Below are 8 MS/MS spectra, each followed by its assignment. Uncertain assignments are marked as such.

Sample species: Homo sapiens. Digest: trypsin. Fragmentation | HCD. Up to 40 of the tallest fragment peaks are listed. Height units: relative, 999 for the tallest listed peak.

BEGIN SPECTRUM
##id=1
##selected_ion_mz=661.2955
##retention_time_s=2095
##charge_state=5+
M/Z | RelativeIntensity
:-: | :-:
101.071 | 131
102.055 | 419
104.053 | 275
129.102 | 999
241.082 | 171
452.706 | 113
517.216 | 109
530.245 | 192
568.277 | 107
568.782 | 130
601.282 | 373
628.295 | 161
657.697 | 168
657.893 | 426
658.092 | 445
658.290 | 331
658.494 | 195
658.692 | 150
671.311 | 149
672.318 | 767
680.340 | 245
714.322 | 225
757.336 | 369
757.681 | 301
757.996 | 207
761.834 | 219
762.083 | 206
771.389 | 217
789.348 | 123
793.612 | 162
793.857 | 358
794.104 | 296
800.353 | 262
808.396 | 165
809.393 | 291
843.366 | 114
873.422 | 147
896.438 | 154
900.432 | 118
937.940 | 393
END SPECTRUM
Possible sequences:
  MKKEEEEEEEENRMSEEAEKQYQQNK, highly likely
Calculated mass: 3301.4351 Da | Share of listed intensity explained: 51% | Protein: Protein FAM177A1 (FAM177A1, Q8N128)
Marked peaks: imm Q = 101.071 | imm E = 102.055 | imm M = 104.053 | y1-18 = 129.102 | b7(2+) = 452.706 | y9(2+) = 568.782 | y15(3+) = 628.295 | parent-18(5+) = 657.697 | parent-17(5+) = 657.893 | parent-17(5+) 13C = 658.092 | parent-17(5+) 13C2 = 658.290 | parent-17(5+) 13C3 = 658.494 | y16(3+) = 671.311 | y5 = 680.340 | y17(3+) = 714.322 | y18(3+) = 757.336 | y19(3+) = 800.353 | y6 = 808.396 | y20(3+) = 843.366

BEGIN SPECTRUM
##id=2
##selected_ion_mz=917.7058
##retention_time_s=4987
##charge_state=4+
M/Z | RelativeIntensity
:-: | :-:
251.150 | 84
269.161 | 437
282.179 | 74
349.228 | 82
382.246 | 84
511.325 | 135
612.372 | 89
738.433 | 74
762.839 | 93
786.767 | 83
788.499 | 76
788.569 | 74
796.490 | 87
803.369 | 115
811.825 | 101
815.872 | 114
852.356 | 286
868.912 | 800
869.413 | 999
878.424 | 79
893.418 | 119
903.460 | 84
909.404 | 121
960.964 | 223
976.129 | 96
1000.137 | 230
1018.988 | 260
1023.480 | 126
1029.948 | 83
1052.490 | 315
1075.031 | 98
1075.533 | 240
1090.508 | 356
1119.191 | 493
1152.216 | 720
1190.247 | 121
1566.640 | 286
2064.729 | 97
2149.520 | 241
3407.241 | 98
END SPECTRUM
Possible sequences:
  VLVSLSAGGRDEGNYLDDALVRQDAQDLYEAGEK with an M+1 precursor, less likely
  VLVSLSAGGRDEGN(deam)YLDDALVRQDAQDLYEAGEK, less likely
  VLVSLSAGGRDEGNYLDDALVRQ(deam)DAQDLYEAGEK, less likely
Marked peaks for the leading candidate: y16(2+) = 903.460 | y17(2+) = 960.964 | y28(3+) = 1023.480 | y9 = 1052.490 | y19(2+) = 1075.031 | y19(2+) 13C = 1075.533 | y31(3+) = 1119.191 | y32(3+) = 1152.216

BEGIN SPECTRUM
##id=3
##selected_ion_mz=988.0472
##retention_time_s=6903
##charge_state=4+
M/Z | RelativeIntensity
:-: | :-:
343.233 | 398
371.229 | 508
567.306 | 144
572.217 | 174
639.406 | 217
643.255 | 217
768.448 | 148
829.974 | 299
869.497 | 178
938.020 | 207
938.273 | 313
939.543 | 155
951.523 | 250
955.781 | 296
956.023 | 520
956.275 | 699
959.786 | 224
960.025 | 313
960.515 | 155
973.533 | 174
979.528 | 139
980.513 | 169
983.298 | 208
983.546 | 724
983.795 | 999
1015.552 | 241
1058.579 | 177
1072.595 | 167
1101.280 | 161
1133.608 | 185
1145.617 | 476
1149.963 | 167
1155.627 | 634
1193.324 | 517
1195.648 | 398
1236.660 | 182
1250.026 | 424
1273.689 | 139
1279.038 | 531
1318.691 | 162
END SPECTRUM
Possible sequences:
  ISGLIYEETRGVLKVFLENVIRDAVTYTEHAKRK with an M+1 precursor, more likely than not
  ISGLIYEETRGVLKVFLEN(deam)VIRDAVTYTEHAKRK, less likely
The 1 Da shift has two readings: isotope or deamidation.
Protein: Histone H4 (H4C1, P62805)
Marked peaks for the leading candidate: a4 = 343.233 | b4 = 371.229 | y9(2+) = 567.306 | y5 = 639.406 | y6 = 768.448 | b15(2+) = 829.974 | y7 = 869.497 | parent-18(4+) = 983.298 | parent-17(4+) = 983.546 | parent-17(4+) 13C = 983.795 | y17(2+) = 1015.552 | b19-18(2+) = 1072.595 | y28(3+) = 1101.280 | y9 = 1133.608 | y19(2+) = 1145.617 | y29(3+) = 1155.627 | y30(3+) = 1193.324 | y32(3+) = 1250.026 | y33(3+) = 1279.038 | b12 = 1318.691

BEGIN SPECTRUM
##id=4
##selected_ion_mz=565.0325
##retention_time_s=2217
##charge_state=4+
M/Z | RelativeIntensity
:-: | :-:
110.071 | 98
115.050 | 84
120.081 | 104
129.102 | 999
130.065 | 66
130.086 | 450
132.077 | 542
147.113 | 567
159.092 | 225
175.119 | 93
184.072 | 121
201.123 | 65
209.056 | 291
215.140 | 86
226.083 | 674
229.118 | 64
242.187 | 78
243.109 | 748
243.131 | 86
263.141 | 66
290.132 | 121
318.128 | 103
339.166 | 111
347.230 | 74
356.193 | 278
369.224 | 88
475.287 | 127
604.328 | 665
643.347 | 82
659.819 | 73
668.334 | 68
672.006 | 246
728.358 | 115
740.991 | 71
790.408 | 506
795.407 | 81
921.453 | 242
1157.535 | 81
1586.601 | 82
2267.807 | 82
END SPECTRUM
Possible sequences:
  NQLKEDQDKVHMWEQTVK with an M+1 precursor, highly likely
Calculated mass: 2255.1005 Da | Share of listed intensity explained: 76% | Protein: Structural maintenance of chromosomes protein 1A (SMC1A, Q14683)
Marked peaks: imm H = 110.071 | y1-18 = 129.102 | y1-17 = 130.086 | y1 = 147.113 | imm W = 159.092 | internal-TV = 201.123 | b2-17 = 226.083 | internal-LK = 242.187 | b2 = 243.109 | internal-MW-28 = 290.132 | internal-MW = 318.128 | b3-17 = 339.166 | y3 = 347.230 | b3 = 356.193 | y4 = 475.287 | y5 = 604.328 | y10(2+) = 643.347 | b11-17(2+) = 659.819 | b11(2+) = 668.334 | y16(3+) = 672.006 | b6 = 728.358 | y6 = 790.408 | y7 = 921.453

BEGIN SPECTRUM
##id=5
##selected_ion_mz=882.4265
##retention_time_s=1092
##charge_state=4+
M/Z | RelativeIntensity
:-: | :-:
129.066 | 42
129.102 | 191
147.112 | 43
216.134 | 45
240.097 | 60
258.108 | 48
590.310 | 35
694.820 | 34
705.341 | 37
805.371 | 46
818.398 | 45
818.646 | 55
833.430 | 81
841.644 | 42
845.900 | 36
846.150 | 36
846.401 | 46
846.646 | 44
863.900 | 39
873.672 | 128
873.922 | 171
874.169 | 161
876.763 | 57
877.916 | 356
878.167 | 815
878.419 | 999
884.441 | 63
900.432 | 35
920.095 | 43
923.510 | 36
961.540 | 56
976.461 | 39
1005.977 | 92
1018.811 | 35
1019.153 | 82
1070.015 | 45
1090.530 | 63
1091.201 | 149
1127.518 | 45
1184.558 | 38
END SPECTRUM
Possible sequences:
  EQSKQAVEMKNDKSEEEQSSSSVKKDETNVK, highly likely
Calculated mass: 3525.6741 Da | Share of listed intensity explained: 72% | Protein: Heterogeneous nuclear ribonucleoproteins C1/C2 (HNRNPC, P07910)
Marked peaks: y1-18 = 129.102 | y1 = 147.112 | internal-SK = 216.134 | b2-18 = 240.097 | b2 = 258.108 | y5 = 590.310 | b12(2+) = 694.820 | y6 = 705.341 | y7 = 833.430 | parent-18(4+) = 877.916 | parent-17(4+) = 878.167 | parent-17(4+) 13C = 878.419 | b8 = 900.432 | y8 = 961.540 | y18(2+) = 1005.977 | y27(3+) = 1018.811 | y27(3+) 13C = 1019.153 | y19(2+) = 1070.015 | y29(3+) = 1090.530 | y20(2+) = 1127.518 | y21(2+) = 1184.558

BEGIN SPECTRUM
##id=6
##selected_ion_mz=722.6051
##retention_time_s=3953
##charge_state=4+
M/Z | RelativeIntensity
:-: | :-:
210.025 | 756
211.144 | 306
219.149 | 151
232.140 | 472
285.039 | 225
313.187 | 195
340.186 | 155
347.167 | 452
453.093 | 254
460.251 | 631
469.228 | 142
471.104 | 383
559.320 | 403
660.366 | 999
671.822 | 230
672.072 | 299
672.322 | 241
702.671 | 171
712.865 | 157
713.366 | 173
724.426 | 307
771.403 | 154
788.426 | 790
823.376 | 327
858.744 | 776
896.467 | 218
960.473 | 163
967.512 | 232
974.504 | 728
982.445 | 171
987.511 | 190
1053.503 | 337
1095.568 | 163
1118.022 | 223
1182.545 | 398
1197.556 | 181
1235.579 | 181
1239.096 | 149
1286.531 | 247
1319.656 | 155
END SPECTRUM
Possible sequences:
  ALQPLEEGEDEEKVSHQAGDHWLIR with an M+1 precursor, highly likely
Calculated mass: 2885.3944 Da | Share of listed intensity explained: 29% | Protein: Major vault protein (MVP, Q14764)
Marked peaks: b3 = 313.187 | internal-PLE = 340.186 | internal-PLEE = 469.228 | y18(3+) = 702.671 | y5 = 724.426 | y22(3+) = 858.744 | y7 = 896.467 | y16(2+) = 960.473 | y8 = 967.512 | y18(2+) = 1053.503 | y9 = 1095.568 | y19(2+) = 1118.022 | y20(2+) = 1182.545 | y21(2+) = 1239.096 | y11 = 1319.656

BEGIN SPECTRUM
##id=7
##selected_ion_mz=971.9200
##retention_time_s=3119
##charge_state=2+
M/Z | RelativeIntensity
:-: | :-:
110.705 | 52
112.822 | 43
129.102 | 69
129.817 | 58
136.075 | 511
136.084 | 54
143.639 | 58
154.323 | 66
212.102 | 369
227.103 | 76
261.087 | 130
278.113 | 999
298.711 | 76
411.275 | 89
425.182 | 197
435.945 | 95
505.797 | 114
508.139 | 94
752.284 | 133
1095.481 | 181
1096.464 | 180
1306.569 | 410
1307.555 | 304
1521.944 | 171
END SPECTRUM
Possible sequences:
  YNFPNPNPFVEDDMDK with an M+1 precursor, highly likely
Calculated mass: 1940.8251 Da | Share of listed intensity explained: 66% | Protein: Eukaryotic translation initiation factor 3 subunit D (EIF3D, O15371)
Marked peaks: y1-18 = 129.102 | imm Y = 136.075 | internal-PN = 212.102 | b2-17 = 261.087 | b2 = 278.113 | b3 = 425.182 | y6 = 752.284 | y9 = 1095.481 | y11 = 1306.569

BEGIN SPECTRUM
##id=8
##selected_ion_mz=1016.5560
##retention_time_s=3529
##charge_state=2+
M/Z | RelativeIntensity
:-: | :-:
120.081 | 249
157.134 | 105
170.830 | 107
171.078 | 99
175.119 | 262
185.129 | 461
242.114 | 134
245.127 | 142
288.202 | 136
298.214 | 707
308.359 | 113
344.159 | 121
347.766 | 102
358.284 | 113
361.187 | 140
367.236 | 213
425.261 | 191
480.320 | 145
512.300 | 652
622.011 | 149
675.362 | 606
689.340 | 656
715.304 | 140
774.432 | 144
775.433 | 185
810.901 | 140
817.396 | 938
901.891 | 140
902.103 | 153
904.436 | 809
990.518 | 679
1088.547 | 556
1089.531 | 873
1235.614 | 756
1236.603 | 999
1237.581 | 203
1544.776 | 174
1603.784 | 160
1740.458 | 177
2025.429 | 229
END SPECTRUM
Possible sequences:
  LALIGQSLFGQEVYSHLR with an M+1 precursor, highly likely
Calculated mass: 2030.0949 Da | Share of listed intensity explained: 41% | Protein: Mitochondrial 10-formyltetrahydrofolate dehydrogenase (ALDH1L2, Q3SY69)
Marked peaks: imm F = 120.081 | a2 = 157.134 | y1 = 175.119 | b2 = 185.129 | y2 = 288.202 | b3 = 298.214 | y3 = 425.261 | y4 = 512.300 | y5 = 675.362 | y6 = 774.432 | y6 13C = 775.433 | y14(2+) = 810.901 | y9 = 1088.547 | y10 = 1235.614 | y14-17 = 1603.784